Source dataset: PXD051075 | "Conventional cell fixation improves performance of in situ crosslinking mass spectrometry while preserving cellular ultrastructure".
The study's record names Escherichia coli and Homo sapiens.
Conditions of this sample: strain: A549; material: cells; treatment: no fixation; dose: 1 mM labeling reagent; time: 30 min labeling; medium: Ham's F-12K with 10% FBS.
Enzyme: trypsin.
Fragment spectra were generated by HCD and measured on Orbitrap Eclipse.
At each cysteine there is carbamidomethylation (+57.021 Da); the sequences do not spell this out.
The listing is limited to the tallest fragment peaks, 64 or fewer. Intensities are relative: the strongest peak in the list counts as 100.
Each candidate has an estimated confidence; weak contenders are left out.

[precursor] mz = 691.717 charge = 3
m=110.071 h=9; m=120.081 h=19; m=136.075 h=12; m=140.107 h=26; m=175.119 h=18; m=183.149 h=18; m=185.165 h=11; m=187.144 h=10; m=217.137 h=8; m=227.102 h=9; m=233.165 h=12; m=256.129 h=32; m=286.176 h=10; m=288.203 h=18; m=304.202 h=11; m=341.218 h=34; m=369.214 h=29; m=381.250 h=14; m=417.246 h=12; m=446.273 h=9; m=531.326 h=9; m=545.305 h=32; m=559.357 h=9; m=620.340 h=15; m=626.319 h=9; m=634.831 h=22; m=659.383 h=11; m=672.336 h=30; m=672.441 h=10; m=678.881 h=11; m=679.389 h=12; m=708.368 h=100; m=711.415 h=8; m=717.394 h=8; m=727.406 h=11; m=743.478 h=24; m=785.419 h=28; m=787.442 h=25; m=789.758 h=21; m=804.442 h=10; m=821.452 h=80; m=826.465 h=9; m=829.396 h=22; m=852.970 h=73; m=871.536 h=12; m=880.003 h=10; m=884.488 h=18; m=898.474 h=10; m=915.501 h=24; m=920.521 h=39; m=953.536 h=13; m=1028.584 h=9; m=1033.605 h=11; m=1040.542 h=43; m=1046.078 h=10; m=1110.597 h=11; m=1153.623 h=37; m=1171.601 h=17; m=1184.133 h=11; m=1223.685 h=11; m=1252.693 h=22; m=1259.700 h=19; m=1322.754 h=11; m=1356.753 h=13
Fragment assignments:
| m/z | ion |
|---|---|
| 175.119 | y1 |
| 288.203 | y2 |
| 417.246 | y3 |
| 545.305 | y4 |
| 708.368 | y5 |
| 821.452 | y6 |
| 920.521 | y7 |
| 1033.605 | y8 |
| 1259.700 | y10 |
| 1356.753 | y11 |
| 678.881 | y11++ |
| 727.406 | y12++ |
| 804.442 | y14++ |
| 852.970 | y15++ |
| 256.129 | b3 |
| 369.214 | b4 |
| 620.340 | b7 |
| 717.394 | b8 |
| 1040.542 | b11 |
| 1153.623 | b12 |
| 1252.693 | b13 |
| 341.218 | a4 |
| 227.102 | internal PE |
| 136.075 | immonium Y |
Assignment: TGPLPPGPPPEIVIYQELR (prob. 99%)
PTMs: none
Theoretical neutral mass: 2072.1306 Da
Share of listed intensity explained: 55%
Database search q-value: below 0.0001
Protein: Prostaglandin reductase 1 (PTGR1, Q14914)
Residues: 248-266